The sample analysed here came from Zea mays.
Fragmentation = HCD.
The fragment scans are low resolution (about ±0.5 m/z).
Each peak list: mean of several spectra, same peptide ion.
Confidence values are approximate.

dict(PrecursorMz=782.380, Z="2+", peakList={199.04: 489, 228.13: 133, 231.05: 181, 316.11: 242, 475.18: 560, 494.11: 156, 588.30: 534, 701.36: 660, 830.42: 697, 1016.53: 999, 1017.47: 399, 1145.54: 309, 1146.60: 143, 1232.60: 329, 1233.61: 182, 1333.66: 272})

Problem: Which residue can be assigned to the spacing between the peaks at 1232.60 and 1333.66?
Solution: Taking the difference yields 101.06, in agreement with threonine (T), residue mass 101.05.

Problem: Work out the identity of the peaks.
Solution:
475.18: y4
588.30: y5 +L
701.36: y6 +L
830.42: y7 +E
1016.53: y8 +W
1145.54: y9 +E
1232.60: y10 +S
1333.66: y11 +T
231.05: b2 +ET
228.13: y2-H2O
1017.47: y8 M+1
1146.60: y9 M+1
1233.61: y10 M+1

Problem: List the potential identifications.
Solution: ETTSEWELLNDVK
Probability correct: 99%

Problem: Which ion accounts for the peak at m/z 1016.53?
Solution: The peak at m/z 1016.53 belongs to y8, i.e. the last 8 residues (WELLNDVK), charge 1+.

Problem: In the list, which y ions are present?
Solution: y4, y5, y6, y7, y8, y9, y10 and y11.

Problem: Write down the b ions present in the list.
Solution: b2.

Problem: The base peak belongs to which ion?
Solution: m/z 1016.53 is labelled y8, which refers to the last 8 residues (WELLNDVK), charge 1+.